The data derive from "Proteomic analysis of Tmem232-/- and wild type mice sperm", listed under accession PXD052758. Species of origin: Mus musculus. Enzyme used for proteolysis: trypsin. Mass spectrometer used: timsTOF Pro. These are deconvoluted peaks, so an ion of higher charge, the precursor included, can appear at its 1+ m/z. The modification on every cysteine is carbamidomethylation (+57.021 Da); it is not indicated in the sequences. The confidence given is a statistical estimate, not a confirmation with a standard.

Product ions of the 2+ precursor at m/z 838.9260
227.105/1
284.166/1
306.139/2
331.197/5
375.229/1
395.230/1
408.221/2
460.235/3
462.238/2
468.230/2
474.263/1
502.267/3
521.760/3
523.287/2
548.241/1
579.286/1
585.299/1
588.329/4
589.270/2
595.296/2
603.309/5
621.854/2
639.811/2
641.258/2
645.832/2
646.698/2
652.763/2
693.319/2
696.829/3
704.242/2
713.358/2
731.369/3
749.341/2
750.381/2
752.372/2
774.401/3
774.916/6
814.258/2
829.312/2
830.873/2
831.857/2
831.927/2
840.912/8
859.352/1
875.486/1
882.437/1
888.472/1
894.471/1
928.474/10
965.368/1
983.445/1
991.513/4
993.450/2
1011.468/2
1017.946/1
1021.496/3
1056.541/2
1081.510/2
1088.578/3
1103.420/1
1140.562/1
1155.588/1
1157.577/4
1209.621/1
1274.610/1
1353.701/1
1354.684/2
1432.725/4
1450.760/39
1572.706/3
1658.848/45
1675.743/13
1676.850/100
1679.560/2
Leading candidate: EPPPVTQPENKPESK
Chance of being right: 99%
PTMs: none; Calculated mass: 1675.8417 Da; Precursor mass error: -2.5 ppm; Protein match: BAG family molecular chaperone regulator 3 (Bag3, Q9JLV1); Neutral mass: 1675.837 Da
Peaks accounted for: 227.11 b2, 306.14 b3-H2O, 395.23 int. PPVT, 460.24 y4, 502.27 b5-H2O, 523.29 int. PPVTQ, 579.29 y10 2+, 588.33 y5, 603.31 b6-H2O, 713.36 b13-H2O 2+, 731.37 b7-H2O, 774.40 y14 2+, 928.47 y8, 1056.54 y9, 1140.56 y10-NH3, 1157.58 y10, 1353.70 y12, 1432.73 y13-H2O, 1450.76 y13, 1676.85 prec